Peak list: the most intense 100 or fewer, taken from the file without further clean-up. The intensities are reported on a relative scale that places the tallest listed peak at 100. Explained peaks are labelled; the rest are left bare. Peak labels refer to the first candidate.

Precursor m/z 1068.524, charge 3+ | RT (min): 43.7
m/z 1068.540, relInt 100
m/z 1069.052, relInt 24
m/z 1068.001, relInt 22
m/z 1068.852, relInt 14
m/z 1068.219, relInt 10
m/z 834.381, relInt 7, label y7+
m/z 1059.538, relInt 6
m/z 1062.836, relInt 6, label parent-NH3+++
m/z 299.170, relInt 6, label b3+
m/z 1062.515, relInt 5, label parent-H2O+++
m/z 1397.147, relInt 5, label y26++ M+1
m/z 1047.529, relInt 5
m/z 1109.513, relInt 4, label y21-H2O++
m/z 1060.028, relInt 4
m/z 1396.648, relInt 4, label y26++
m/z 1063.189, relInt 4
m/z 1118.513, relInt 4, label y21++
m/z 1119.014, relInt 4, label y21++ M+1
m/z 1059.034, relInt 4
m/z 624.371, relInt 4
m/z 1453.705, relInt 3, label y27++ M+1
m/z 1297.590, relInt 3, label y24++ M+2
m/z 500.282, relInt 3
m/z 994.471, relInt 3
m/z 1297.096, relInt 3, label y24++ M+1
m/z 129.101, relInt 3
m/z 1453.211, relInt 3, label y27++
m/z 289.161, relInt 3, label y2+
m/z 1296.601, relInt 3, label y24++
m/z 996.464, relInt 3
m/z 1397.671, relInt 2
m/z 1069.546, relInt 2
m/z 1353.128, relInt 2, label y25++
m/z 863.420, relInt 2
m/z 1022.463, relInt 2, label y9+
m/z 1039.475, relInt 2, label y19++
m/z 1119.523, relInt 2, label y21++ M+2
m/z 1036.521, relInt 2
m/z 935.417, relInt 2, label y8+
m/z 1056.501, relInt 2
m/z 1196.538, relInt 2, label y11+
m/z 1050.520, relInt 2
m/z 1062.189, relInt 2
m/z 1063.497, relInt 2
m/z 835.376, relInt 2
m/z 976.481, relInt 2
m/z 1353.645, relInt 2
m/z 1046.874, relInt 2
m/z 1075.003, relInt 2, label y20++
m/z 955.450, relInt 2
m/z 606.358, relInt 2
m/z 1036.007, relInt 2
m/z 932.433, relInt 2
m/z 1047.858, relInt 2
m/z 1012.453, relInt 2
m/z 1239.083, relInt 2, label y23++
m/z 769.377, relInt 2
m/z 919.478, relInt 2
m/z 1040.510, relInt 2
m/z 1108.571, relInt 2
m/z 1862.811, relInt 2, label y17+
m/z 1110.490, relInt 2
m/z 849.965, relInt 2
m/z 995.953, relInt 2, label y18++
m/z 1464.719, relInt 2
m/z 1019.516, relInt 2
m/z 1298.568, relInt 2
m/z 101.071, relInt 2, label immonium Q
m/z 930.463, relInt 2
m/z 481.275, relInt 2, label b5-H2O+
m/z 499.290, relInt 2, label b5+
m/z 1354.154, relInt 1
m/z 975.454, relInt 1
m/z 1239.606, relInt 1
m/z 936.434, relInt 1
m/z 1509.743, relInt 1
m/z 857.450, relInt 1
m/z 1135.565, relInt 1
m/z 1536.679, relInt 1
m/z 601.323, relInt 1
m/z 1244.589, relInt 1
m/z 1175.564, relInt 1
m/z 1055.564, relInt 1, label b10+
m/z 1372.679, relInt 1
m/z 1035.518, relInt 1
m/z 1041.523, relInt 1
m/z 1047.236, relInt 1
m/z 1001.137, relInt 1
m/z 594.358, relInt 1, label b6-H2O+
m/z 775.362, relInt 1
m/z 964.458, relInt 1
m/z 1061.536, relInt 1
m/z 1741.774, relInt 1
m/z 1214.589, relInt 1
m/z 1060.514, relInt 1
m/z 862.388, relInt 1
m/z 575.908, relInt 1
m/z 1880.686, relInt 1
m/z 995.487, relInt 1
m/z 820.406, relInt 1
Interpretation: GLQLSLDQISASKPAFSYTSSSTPTMTDNR (confidence 99%)
Chemical formula: C136H219N37O50S; Theoretical neutral mass: 3202.5452 Da; Intensity explained: 23%; Neutral mass: 3202.550 Da; Order not fixed by the main ion series: G1-Q3, Q8-I9, P14-T19, P24-D28, N29-R30

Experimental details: Fragmentation was carried out by HCD. Origin: chemical peptide synthesis.